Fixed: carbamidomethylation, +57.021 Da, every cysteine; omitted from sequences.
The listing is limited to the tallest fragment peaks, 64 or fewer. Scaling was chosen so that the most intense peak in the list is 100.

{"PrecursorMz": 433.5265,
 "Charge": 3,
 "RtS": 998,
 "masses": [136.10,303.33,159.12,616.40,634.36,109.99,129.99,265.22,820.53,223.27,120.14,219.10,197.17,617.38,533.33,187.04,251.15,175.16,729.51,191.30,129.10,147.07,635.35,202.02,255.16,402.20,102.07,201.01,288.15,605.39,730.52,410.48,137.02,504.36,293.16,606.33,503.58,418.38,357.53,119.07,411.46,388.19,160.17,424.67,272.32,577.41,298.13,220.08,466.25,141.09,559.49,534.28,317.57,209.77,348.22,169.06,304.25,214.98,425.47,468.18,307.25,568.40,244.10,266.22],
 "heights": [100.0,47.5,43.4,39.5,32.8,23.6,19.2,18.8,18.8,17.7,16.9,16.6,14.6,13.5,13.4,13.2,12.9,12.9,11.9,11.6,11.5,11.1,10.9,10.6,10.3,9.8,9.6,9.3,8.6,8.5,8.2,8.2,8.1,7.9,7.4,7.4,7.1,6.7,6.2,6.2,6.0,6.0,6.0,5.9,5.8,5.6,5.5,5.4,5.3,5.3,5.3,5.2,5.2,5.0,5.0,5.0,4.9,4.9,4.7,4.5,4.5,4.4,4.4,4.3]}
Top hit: YEGEWTDDKR (99%)
PTMs: none; Mass error: +0.1 ppm; Explained intensity: 41%; Bonds covered: 8 of 9; Protein's organism: Toxoplasma gondii; Order not fixed by the main ion series: G3-E4
Fragment annotation:
136.10: Y immonium
159.12: W immonium
175.16: y1
209.77: y3^2+
265.22: a2
293.16: b2
303.33: y2
418.38: y3
533.33: y4
534.28: y4 M+1
568.40: y9^2+
634.36: y5
635.35: y5 M+1
820.53: y6

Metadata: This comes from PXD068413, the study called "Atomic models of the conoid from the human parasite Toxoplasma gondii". organism=Toxoplasma gondii. Proteins were proteolysed with trypsin. The mass spectrometer was Orbitrap Eclipse. Expect fragment mass errors of up to 0.5 m/z.